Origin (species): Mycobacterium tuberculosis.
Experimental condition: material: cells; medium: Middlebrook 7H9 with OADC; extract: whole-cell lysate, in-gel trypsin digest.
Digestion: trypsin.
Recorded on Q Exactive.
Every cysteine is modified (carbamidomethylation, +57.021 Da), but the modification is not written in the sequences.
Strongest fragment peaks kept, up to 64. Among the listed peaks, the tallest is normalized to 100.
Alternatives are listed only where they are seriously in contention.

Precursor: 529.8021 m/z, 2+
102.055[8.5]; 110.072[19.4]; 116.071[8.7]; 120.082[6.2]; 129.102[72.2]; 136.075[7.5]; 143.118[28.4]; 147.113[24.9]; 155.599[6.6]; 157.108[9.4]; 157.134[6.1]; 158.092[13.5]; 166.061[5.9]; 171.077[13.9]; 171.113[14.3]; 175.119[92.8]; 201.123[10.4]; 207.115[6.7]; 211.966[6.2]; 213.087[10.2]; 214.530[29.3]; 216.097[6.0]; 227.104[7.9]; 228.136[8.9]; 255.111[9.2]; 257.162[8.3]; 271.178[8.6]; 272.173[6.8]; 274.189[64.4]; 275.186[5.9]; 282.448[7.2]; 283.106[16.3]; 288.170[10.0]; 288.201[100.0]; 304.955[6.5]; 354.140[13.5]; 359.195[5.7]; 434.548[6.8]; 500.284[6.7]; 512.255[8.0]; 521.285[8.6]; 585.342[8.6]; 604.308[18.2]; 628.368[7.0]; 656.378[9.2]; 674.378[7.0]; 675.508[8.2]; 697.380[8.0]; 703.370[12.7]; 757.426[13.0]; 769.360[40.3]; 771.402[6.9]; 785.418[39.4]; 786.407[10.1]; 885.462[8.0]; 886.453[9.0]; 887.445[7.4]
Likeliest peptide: REVSIAEVR
Confidence in the match: almost certain
PTMs: none
Bonds covered: 5 of 8
Organism: Mycobacterium tuberculosis
Precursor neutral mass: 1057.590 Da
Stretches of unproven order: R1-V3, S4-I5
Peak annotations: imm(E) 102.055 | y1-18 157.108 | y1-17 158.092 | y1 175.119 | y2-17 257.162 | y2 274.189 | p-17^2 521.285 | b5 585.342 | b6 656.378 | y6 674.378 | a7 757.426 | b7 785.418 | y8-17 885.462